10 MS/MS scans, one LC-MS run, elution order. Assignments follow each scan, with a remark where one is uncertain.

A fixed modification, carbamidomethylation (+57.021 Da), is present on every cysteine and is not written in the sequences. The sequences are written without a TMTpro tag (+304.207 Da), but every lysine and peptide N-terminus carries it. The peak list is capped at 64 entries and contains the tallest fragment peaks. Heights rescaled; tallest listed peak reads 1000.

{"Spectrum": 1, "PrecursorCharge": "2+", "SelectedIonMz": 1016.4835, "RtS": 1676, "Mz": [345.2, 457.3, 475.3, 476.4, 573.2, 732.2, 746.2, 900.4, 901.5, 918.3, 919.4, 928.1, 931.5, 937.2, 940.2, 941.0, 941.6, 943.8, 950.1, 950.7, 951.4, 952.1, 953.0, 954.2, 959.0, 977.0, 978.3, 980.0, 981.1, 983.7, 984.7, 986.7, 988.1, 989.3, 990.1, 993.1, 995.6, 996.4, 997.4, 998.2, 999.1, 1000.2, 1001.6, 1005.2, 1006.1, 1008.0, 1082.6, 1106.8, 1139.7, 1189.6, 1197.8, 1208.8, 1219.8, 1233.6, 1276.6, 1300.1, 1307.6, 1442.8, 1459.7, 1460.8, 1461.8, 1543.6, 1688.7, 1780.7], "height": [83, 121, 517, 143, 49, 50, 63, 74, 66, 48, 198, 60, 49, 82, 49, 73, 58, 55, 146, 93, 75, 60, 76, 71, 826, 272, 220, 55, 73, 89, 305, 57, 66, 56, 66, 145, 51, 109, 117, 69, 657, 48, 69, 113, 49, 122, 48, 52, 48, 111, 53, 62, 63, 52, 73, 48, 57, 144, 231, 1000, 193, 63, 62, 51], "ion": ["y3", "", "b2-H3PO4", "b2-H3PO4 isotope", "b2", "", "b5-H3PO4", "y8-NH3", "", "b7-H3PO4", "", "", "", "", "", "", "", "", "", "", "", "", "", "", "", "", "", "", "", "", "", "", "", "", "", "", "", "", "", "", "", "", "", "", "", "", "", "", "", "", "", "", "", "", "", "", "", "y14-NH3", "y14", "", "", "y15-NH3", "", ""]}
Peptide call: S[+79.9663]TPSSGDVQVTEDAVR
Est. probability: 45%
Close rivals: ST[+79.9663]PSSGDVQVTEDAVR 40%; something unlisted 15%
Too few site-determining ions to place the modification firmly.
Organism: Mus musculus

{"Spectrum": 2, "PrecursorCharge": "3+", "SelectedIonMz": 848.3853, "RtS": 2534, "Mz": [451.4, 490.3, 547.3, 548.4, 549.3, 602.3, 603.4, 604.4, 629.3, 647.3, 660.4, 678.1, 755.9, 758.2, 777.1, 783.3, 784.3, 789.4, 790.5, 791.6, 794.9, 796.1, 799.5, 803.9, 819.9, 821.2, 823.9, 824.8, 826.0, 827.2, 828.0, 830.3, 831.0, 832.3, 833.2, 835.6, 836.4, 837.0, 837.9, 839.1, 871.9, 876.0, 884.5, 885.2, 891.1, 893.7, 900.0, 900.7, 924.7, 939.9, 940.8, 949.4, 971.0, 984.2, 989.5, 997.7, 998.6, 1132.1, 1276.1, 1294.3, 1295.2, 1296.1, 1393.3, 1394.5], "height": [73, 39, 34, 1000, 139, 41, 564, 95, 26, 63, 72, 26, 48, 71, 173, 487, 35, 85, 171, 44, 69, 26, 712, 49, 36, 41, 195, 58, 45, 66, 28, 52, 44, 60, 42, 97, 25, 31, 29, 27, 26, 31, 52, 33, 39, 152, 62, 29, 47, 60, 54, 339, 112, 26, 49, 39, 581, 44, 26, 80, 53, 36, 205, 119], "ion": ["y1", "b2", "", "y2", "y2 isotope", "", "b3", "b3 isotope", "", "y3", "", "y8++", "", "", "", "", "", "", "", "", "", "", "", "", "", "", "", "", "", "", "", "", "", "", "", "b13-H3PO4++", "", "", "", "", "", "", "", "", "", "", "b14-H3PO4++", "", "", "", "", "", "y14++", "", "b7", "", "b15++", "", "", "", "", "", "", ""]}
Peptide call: NAIPSDSEADS[+79.9663]DT[+79.9663]EVPK
Est. probability: 60%
Close rivals: NAIPSDS[+79.9663]EADS[+79.9663]DTEVPK 15%; NAIPSDS[+79.9663]EADSDT[+79.9663]EVPK 10%; NAIPS[+79.9663]DSEADS[+79.9663]DTEVPK 5%
Too few site-determining ions to place the modification firmly.
Organism: Mus musculus

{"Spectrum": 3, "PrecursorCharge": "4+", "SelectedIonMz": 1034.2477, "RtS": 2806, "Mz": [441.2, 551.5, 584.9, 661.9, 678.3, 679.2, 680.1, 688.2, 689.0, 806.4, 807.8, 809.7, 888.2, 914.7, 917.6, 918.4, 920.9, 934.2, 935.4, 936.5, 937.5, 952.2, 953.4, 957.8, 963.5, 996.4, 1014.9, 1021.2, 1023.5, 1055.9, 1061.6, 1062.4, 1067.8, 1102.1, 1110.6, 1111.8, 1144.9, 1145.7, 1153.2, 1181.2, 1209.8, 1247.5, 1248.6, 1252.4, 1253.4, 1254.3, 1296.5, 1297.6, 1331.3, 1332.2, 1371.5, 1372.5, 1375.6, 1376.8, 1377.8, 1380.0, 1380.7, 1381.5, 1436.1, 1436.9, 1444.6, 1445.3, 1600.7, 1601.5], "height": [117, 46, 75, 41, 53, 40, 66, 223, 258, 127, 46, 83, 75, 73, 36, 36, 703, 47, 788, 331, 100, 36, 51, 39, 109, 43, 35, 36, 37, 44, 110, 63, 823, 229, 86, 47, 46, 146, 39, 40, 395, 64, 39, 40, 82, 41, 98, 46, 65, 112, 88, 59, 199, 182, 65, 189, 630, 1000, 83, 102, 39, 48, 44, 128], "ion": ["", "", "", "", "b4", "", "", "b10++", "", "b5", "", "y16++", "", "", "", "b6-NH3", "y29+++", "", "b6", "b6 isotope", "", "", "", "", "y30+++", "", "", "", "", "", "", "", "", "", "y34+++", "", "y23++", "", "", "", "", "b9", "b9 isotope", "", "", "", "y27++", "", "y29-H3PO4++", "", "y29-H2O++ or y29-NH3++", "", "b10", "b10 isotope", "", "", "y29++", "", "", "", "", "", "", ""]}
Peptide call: ANSTQEPSQQPASSGASPLSASEGPES[+79.9663]PGSSRPAVAGLR
Est. probability: 50%
Close rivals: ANSTQEPSQQPASSGAS[+79.9663]PLSASEGPESPGSSRPAVAGLR 15%; ANSTQEPSQQPASSGASPLSASEGPESPGSS[+79.9663]RPAVAGLR 5%; ANSTQEPSQQPASSGASPLSASEGPESPGS[+79.9663]SRPAVAGLR 5%; something unlisted 25%
Too few site-determining ions to place the modification firmly.

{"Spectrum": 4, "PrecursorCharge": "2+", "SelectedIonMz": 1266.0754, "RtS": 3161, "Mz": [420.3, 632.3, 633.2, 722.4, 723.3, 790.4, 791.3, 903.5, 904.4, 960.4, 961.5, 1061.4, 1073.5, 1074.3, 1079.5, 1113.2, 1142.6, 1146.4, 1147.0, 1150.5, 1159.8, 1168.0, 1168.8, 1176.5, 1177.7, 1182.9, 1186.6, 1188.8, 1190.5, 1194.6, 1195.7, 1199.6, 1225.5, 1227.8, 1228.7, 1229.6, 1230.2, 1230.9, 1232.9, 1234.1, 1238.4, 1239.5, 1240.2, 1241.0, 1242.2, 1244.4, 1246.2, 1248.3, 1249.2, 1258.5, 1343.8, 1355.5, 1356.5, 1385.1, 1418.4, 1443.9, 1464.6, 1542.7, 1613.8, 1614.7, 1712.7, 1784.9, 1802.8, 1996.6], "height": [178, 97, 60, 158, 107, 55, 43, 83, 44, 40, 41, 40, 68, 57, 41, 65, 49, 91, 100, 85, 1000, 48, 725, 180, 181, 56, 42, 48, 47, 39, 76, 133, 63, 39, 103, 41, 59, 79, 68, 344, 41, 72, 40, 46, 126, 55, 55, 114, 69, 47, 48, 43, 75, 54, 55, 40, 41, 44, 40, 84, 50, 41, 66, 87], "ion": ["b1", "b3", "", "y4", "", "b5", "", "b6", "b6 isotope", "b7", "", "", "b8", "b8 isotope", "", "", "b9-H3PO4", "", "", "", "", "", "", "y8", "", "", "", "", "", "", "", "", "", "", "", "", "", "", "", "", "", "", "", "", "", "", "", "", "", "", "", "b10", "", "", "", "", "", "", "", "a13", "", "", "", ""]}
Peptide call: DPDSALGIS[+79.9663]DGETS[+79.9663]PSSK
Est. probability: 90%
Close rivals: none
Organism: Mus musculus | Stretches of unproven order: P2-D3, S4-A5, S9-D10, G11-S14, P15-K18

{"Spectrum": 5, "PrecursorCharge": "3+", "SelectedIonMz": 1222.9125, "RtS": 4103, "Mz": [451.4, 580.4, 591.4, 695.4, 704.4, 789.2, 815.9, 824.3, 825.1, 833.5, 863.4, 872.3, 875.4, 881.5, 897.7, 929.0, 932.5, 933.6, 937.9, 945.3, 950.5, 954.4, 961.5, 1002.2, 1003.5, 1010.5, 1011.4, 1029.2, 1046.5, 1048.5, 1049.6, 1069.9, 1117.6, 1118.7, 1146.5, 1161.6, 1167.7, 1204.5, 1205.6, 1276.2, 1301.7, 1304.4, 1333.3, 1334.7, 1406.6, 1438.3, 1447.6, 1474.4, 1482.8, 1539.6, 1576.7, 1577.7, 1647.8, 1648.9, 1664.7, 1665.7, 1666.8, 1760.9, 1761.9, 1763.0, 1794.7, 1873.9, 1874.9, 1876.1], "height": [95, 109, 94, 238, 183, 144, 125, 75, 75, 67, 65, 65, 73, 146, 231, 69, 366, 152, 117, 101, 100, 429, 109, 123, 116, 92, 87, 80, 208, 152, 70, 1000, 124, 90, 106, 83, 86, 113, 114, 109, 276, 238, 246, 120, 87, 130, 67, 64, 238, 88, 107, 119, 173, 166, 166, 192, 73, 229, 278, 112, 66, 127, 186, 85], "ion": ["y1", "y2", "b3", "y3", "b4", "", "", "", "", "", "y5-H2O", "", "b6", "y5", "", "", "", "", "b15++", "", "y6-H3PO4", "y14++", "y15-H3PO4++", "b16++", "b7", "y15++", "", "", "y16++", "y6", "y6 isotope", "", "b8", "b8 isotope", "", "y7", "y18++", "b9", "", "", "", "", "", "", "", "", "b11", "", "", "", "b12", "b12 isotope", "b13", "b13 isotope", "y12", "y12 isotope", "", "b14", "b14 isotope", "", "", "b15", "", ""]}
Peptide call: SQALGNQNSENEALLEGDDDTLS[+79.9663]SVDEK
Est. probability: 70%
Close rivals: SQALGNQNSENEALLEGDDDTLSS[+79.9663]VDEK 30%
Too few site-determining ions to place the modification firmly.
Organism: Mus musculus

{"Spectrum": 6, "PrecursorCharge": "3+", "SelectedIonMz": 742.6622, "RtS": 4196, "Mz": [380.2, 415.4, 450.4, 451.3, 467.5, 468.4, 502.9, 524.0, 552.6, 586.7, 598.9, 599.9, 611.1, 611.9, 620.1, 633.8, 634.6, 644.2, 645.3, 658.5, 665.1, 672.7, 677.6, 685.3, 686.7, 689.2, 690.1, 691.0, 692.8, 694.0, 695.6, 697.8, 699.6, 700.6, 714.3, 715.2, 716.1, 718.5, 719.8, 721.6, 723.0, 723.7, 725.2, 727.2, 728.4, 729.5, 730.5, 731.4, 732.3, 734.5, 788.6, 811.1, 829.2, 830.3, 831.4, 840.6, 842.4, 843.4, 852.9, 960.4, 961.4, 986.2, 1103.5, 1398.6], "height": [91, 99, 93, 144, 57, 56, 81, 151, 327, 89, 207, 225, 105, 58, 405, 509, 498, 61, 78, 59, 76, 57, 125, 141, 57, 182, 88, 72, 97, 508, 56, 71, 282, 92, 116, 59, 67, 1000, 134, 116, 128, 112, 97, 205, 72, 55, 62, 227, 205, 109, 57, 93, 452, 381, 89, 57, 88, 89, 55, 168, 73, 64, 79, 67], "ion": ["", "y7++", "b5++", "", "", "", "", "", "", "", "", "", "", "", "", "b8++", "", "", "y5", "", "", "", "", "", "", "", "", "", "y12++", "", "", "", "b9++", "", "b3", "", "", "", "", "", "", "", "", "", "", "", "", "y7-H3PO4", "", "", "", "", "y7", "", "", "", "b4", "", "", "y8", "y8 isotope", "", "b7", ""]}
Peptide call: YFVQGM[+15.9949]GYMPSAS[+79.9663]MTR
Est. probability: 65%
Close rivals: YFVQGM[+15.9949]GYMPSASMT[+79.9663]R 25%; YFVQGM[+15.9949]GYMPS[+79.9663]ASMTR 10%
Too few site-determining ions to place the modification firmly.
Organism: Mus musculus

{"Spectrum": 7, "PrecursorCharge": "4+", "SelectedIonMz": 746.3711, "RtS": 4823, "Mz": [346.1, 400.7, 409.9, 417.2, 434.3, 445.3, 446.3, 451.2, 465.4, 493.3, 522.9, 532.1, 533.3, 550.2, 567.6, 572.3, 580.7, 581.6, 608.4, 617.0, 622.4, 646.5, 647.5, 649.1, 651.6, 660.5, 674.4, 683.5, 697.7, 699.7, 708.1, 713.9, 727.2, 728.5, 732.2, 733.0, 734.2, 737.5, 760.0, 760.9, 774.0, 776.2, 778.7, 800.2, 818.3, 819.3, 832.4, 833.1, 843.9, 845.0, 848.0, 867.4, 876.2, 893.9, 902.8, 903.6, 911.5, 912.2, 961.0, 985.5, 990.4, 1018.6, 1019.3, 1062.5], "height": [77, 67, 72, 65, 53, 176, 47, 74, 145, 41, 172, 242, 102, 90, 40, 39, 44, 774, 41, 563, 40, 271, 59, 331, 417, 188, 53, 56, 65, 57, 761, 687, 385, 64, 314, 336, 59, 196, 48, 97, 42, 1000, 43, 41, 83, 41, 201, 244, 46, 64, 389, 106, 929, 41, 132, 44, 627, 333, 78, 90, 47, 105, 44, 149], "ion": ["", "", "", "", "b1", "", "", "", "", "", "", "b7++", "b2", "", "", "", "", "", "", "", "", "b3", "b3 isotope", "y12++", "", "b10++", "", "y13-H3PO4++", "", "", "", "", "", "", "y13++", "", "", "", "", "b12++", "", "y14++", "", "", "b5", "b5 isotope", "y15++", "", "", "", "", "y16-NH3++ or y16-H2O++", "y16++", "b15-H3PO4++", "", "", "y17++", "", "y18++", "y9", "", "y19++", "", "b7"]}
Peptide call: EVIATEDVASLSS[+79.9663]PTLPSSSLSHDR
Est. probability: 90%
Close rivals: none
Organism: Mus musculus | Stretches of unproven order: A4-T5, P14-L16, P17-R25

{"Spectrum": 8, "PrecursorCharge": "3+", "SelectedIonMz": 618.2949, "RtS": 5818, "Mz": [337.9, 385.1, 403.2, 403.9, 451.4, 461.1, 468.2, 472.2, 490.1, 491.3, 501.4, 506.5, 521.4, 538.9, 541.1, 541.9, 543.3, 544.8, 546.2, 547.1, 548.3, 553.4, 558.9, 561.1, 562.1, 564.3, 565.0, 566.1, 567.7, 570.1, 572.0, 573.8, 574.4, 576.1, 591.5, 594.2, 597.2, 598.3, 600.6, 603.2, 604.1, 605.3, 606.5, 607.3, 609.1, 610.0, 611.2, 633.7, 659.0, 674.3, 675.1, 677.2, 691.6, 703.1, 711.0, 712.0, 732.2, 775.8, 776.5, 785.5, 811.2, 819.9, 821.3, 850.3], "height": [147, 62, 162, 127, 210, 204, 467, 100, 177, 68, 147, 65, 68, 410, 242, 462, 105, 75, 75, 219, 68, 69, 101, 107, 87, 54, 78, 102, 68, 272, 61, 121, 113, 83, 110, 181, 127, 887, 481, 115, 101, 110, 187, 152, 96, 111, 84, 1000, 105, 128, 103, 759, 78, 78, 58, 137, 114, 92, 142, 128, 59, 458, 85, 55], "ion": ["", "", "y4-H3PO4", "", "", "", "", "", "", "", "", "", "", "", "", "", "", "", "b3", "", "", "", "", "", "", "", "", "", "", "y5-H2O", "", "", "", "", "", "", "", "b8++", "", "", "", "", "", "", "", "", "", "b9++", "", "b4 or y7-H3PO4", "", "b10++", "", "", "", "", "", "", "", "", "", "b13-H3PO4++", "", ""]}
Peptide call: AAVQMEFLASSES[+79.9663]V
Est. probability: 45%
Close rivals: AAVQMEFLASS[+79.9663]ESV 35%; AAVQMEFLAS[+79.9663]SESV 10%
Too few site-determining ions to place the modification firmly.
Organism: Mus musculus

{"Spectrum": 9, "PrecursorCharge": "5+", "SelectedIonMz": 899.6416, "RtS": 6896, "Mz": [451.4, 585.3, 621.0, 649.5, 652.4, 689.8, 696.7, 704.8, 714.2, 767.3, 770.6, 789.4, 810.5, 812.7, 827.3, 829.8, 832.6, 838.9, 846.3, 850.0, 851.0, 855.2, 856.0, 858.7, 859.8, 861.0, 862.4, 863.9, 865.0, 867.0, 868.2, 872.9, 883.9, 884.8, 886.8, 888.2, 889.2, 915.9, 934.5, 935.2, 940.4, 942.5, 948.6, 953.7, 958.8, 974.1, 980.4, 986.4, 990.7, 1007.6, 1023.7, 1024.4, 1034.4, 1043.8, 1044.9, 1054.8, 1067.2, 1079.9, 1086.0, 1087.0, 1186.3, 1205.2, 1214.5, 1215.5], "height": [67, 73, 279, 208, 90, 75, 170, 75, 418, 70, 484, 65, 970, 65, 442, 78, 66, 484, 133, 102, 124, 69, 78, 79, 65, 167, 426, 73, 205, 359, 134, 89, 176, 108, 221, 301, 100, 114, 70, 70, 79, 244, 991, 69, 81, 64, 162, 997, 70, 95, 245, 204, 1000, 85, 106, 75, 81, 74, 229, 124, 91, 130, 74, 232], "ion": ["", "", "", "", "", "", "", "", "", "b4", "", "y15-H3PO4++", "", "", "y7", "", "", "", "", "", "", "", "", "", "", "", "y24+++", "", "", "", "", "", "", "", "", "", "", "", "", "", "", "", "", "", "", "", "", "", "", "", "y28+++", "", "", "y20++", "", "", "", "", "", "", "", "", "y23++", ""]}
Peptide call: AFEDTADDAGELIEERPPFPAATAPLAQPERGSLGS[+79.9663]LDR
Est. probability: 45%
Close rivals: AFEDTADDAGELIEERPPFPAATAPLAQPERGS[+79.9663]LGSLDR 40%; something unlisted 15%
Too few site-determining ions to place the modification firmly.
Organism: Mus musculus

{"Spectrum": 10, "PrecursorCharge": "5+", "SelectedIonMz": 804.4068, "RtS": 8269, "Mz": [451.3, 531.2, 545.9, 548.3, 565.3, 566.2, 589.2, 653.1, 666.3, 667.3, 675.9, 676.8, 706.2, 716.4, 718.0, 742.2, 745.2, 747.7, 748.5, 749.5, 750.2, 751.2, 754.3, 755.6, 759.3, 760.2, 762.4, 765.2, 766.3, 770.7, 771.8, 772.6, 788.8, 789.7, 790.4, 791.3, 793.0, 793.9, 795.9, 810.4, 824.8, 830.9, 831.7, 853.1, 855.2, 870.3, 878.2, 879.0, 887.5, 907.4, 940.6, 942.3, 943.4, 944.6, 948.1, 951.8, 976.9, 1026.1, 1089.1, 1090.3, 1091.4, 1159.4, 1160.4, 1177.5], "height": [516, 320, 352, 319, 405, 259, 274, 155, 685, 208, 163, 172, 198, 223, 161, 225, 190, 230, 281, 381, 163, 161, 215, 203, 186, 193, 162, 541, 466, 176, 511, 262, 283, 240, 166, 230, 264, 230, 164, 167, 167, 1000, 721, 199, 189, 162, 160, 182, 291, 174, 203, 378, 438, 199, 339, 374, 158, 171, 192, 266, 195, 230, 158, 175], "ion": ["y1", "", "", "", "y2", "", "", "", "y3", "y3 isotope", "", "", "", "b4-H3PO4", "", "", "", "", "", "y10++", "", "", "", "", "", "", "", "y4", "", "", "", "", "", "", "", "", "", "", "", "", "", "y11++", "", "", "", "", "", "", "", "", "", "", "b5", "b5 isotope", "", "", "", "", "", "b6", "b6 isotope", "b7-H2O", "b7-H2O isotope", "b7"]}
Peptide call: LQS[+79.9663]TEFSPSGSEAGSPGLQIYPYEMLVVTNK
Est. probability: 30%
Close rivals: LQSTEFS[+79.9663]PSGSEAGSPGLQIYPYEMLVVTNK 30%; LQST[+79.9663]EFSPSGSEAGSPGLQIYPYEMLVVTNK 10%; LQSTEFSPSGSEAGS[+79.9663]PGLQIYPYEMLVVTNK 10%; something unlisted 20%
Too few site-determining ions to place the modification firmly.
Organism: Mus musculus

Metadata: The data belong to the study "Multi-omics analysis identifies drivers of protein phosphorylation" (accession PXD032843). The sample was sourced from Mus musculus. The sample: strain: Collaborative Cross strains (mixed in multiplex); material: kidney; treatment: fasted 6 hours; extract: Fe-NTA phosphopeptide enrichment; multiplexed samples: male and female mice of 58 Collaborative Cross strains plus pooled reference. The proteins had been digested by trypsin. Fragmentation method: CID. Fragment m/z values are accurate only to about 0.5.